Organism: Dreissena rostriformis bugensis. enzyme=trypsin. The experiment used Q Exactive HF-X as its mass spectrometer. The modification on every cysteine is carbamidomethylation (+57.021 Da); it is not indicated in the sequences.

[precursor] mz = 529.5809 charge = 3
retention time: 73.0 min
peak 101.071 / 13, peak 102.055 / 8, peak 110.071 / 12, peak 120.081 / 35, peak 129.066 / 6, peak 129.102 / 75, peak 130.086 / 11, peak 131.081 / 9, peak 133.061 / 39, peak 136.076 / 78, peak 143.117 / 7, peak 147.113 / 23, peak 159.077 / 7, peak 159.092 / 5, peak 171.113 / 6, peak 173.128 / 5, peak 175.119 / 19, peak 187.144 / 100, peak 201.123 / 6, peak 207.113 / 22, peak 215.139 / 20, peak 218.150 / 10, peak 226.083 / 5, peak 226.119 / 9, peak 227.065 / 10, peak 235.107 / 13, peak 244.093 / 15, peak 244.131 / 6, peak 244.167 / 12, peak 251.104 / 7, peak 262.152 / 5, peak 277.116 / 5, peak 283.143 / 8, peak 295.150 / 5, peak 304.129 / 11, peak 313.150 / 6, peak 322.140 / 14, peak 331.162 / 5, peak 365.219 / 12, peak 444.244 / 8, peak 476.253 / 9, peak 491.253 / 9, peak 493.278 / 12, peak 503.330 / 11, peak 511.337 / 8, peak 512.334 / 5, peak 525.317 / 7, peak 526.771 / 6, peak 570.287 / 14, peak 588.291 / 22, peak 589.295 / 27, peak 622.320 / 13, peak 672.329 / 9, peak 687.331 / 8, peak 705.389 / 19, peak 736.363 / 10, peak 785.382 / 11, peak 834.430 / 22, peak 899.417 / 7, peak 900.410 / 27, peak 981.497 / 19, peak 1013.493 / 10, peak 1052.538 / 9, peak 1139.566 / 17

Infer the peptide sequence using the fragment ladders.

A precursor at m/z 529.5809 with charge 3+ means a neutral mass of 1585.721 Da.

Series: y; read from: C-terminus; start: water plus a proton (19.018):
y1 147.113: +128.095 = K
y2 218.150: +71.037 = A
y3 365.219: +147.069 = F
y4 493.278: +128.059 = Q
y5 622.320: +129.042 = E
y6 785.382: +163.062 = Y
y7 900.410: +115.028 = D
y8 1013.493: +113.083 = L/I
Remainder from the last y ion to MH+: 573.24 = unidentified residues

b ions: N-terminus first, starting mass one proton (1.007):
b2 244.093: +243.086 = a gap (could be D + Q, or E + N, or G + W, in either order)
b 687.331: +443.238 = unidentified residues

Joining the ladders at b 244.093 and y 1013.493: 330.15 = unidentified residues

Together the steps give (243.086 Da)(330.15 Da)LDYEQFAK, with each open stretch written as its mass. L stands for leucine or isoleucine, which have the same mass.

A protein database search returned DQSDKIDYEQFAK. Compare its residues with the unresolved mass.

243.086 Da is DQ, whose residues add up to 243.086.
330.15 Da is SDK, whose residues add up to 330.154.
Peptide mass: 1585.726 Da (calculated).

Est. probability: 99%
Explained peaks:
- 101.071: imm. Q
- 102.055: imm. E
- 120.081: imm. F
- 129.102: y1-H2O
- 130.086: y1-NH3
- 136.076: imm. Y
- 147.113: y1
- 201.123: y2-NH3
- 218.150: y2
- 226.083: b2-H2O
- 227.065: b2-NH3
- 244.093: b2
- 313.150: SDK-H2O internal
- 331.162: SDK internal
- 365.219: y3
- 444.244: SDKI internal
- 476.253: y4-NH3
- 493.278: y4
- 622.320: y5
- 672.329: y11++
- 687.331: b6
- 736.363: y12++
- 785.382: y6
- 900.410: y7
- 1013.493: y8